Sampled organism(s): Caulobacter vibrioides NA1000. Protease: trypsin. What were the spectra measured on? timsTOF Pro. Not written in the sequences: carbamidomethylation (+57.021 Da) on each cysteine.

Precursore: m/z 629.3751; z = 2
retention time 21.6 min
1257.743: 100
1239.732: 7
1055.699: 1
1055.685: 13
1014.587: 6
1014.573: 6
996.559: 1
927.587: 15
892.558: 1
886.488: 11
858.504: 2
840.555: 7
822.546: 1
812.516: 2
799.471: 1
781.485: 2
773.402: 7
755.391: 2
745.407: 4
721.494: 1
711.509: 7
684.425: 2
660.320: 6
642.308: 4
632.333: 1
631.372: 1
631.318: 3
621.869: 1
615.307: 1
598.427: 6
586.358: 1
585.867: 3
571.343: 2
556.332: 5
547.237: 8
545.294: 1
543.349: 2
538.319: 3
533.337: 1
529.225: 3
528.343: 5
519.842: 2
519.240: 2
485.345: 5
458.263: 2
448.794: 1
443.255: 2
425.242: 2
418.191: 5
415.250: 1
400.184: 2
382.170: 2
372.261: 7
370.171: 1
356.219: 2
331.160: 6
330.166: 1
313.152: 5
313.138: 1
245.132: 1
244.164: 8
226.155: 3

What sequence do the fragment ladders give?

The precursor at m/z 629.3751, charge 2+, has a neutral mass of 1256.736 Da.

y ladder, starting at 19.018 for water plus a proton, read from the C-terminus:
y2 244.164: +225.146 = a gap consistent with K + P
y3 372.261: +128.097 = K
y4 485.345: +113.084 = L/I
y5 598.427: +113.082 = L/I
y6 711.509: +113.082 = L/I
y7 840.555: +129.046 = E
y8 927.587: +87.032 = S
y9 1055.685: +128.098 = K
Beyond the last y ion, up to the whole peptide (MH+): 202.06 = a gap consistent with A + M, or D + S

From the N-terminus, the b series, with one proton (1.007) as its origin:
b ion 331.160: +330.153 = a stretch that the mass alone does not identify
b ion 418.191: +87.031 = S
b ion 547.237: +129.046 = E
b ion 660.320: +113.083 = L/I
b ion 773.402: +113.082 = L/I
b ion 886.488: +113.086 = L/I
b ion 1014.587: +128.099 = K
Step from the final b ion to the whole peptide (MH+ - H2O): 225.15 = a gap consistent with K + P

Combined: [gap 202.06]KSELLLK[gap 225.146]. These steps give only the mass of each gap. Any L could be I.

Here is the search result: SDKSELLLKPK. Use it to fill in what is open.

SD accounts for the 202.06 gap (calc. 202.059).
PK accounts for the 225.146 gap (calc. 225.148).
Its calculated mass is 1256.734 Da, and the precursor gives 1256.736.

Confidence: 99%
Assigned peaks: 226.16 (y2-H2O) | 244.16 (y2) | 313.15 (b3-H2O) | 330.17 (internal SEL) | 331.16 (b3) | 356.22 (internal ELL) | 372.26 (y3) | 400.18 (b4-H2O) | 418.19 (b4) | 458.26 (internal KSEL) | 485.35 (y4) | 519.24 (a5) | 528.34 (y9++) | 529.23 (b5-H2O) | 547.24 (b5) | 585.87 (y10++) | 598.43 (y5) | 642.31 (b6-H2O) | 660.32 (b6) | 711.51 (y6) | 745.41 (a7) | 755.39 (b7-H2O) | 773.40 (b7) | 822.55 (y7-H2O) | 840.56 (y7) | 886.49 (b8) | 927.59 (y8) | 996.56 (b9-H2O) | 1014.59 (b9) | 1055.69 (y9) | 1257.74 (prec)